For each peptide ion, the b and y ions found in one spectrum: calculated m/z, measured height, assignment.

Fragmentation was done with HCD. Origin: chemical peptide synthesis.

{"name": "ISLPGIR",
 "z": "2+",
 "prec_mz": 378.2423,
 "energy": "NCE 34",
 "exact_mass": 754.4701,
 "mz": [175.119, 201.123, 288.203, 314.207, 345.224],
 "rel_int": [71, 43, 3, 100, 18],
 "ann": ["y1", "b2", "y2", "b3", "y3"]}

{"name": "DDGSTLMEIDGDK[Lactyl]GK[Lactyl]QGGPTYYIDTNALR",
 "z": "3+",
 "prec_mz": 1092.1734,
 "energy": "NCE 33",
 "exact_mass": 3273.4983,
 "mz": [175.119, 231.061, 288.083, 288.203, 359.240, 473.283, 574.331, 589.246, 615.312, 663.838, 689.358, 802.442, 849.329, 965.505, 1071.029, 1128.568, 1229.616, 1326.669, 1383.690, 1440.712, 1568.770],
 "rel_int": [59, 11, 14, 8, 10, 17, 52, 16, 9, 8, 53, 56, 17, 100, 43, 37, 18, 40, 25, 76, 15],
 "ann": ["y1", "b2", "b3", "y2", "y3", "y4", "y5", "b6", "y10(2+)", "y11(2+)", "y6", "y7", "b8", "y8", "y18(2+)", "y9", "y10", "y11", "y12", "y13", "y14"]}

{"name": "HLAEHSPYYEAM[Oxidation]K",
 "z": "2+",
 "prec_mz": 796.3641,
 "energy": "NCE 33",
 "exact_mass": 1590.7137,
 "mz": [147.113, 251.150, 294.148, 322.187, 338.164, 365.185, 386.690, 451.230, 468.222, 494.228, 549.754, 588.289, 614.275, 649.794, 657.291, 671.293, 675.321, 723.311, 727.835, 820.355, 917.407, 935.437, 1004.439, 1098.500, 1141.498, 1227.543, 1270.541, 1298.580, 1341.578, 1454.662],
 "rel_int": [14, 100, 23, 15, 2, 21, 2, 27, 16, 11, 13, 20, 35, 19, 17, 2, 36, 2, 4, 5, 29, 13, 16, 11, 13, 20, 8, 16, 25, 5],
 "ann": ["y1", "b2", "y2", "b3", "b6(2+)", "y3", "b7(2+)", "b4", "b8(2+)", "y4", "b9(2+)", "b5", "b10(2+)", "b11(2+)", "y5", "y11(2+)", "b6", "b12(2+)", "y12(2+)", "y6", "y7", "b8", "y8", "b9", "y9", "b10", "y10", "b11", "y11", "y12"]}

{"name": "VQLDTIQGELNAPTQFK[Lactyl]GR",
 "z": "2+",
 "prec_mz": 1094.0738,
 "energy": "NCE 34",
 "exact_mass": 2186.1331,
 "mz": [175.119, 228.134, 232.140, 341.218, 432.257, 456.245, 557.293, 579.325, 707.383, 808.431, 905.484, 976.521, 978.507, 1090.564, 1203.648, 1332.691, 1389.712, 1517.771, 1630.855, 1731.902, 1846.929],
 "rel_int": [60, 96, 26, 19, 27, 11, 9, 23, 10, 7, 100, 49, 7, 60, 49, 20, 86, 58, 16, 15, 5],
 "ann": ["y1", "b2", "y2", "b3", "y3", "b4", "b5", "y4", "y5", "y6", "y7", "y8", "b17(2+)", "y9", "y10", "y11", "y12", "y13", "y14", "y15", "y16"]}

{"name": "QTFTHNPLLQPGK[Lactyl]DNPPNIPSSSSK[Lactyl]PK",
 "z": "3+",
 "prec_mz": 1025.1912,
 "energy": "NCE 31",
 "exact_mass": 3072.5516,
 "mz": [147.113, 244.166, 365.169, 377.182, 444.282, 445.235, 531.314, 607.325, 615.289, 618.346, 639.336, 655.851, 712.873, 729.331, 826.384, 882.439, 889.463, 939.468, 947.481, 979.492, 1036.513, 1052.552, 1116.589, 1180.611, 1213.642, 1228.614, 1277.664, 1310.695, 1334.685, 1424.738, 1539.765, 1649.828, 1763.871, 1796.902, 1893.955],
 "rel_int": [26, 19, 2, 1, 1, 9, 1, 11, 12, 5, 2, 100, 12, 17, 2, 7, 92, 31, 57, 5, 14, 48, 4, 53, 29, 3, 2, 47, 8, 2, 3, 1, 12, 4, 3],
 "ann": ["y1", "y2", "b6(2+)", "b3", "y3", "y8(2+)", "y4", "y11(2+)", "b5", "y5", "b11(2+)", "y12(2+)", "y13(2+)", "b6", "b7", "b15(2+)", "y8", "b8", "y17(2+)", "b17(2+)", "b18(2+)", "b9", "y10", "b10", "y11", "b22(2+)", "b11", "y12", "b12", "y13", "y14", "b14", "b15", "y16", "y17"]}